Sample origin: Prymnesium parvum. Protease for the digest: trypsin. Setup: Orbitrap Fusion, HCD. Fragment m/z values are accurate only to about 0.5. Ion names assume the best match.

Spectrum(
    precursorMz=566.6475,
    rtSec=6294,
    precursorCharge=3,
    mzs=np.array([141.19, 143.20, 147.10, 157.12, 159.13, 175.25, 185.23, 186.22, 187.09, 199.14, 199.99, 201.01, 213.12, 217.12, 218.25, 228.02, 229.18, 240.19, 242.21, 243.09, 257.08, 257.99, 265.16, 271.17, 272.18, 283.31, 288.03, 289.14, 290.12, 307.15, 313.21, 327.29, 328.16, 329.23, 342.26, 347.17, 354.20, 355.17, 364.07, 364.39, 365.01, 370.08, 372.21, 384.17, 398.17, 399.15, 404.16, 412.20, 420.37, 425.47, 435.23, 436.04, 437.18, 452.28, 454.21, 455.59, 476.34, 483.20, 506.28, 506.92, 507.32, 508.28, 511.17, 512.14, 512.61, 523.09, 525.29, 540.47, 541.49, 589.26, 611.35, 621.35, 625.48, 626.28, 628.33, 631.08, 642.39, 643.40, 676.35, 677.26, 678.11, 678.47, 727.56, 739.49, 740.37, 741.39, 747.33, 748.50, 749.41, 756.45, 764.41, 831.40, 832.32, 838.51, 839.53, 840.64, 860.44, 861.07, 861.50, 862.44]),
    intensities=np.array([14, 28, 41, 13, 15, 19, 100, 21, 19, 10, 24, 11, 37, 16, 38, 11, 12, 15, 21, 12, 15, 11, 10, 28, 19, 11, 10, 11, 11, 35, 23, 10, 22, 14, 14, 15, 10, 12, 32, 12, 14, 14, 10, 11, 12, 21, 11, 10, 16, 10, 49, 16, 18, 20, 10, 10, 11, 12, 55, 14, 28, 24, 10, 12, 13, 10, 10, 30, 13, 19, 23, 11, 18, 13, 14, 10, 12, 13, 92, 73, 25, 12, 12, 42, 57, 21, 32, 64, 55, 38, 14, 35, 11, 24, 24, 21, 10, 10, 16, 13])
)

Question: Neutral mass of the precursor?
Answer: Evaluating 3 × (m/z − 1.00728) gives 1696.921 Da.

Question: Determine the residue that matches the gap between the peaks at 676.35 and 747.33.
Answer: The difference is 70.98, which corresponds to alanine (A), residue mass 71.04.

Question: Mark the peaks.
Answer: a2 185.23, y7 676.35, y5 506.28, y4 435.23, b8 739.49, y1 147.10, y4^2+ 218.25, b2 213.12, y2 307.15, y3 364.07, y8 747.33, b12^2+ or b6 540.47, b9 838.51, b7 611.35, a3 242.21, b5-NH3 452.28, y4 iso1 436.04, y3-NH3 347.17, y2-NH3 290.12, b10^2+ 476.34, y2-H2O 289.14, y9 860.44

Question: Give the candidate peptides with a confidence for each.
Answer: LVGAQAAQVLAGIAAGC(cam)K
Probability: 99%

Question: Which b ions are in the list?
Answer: b2, b7, b8, b9 and b10.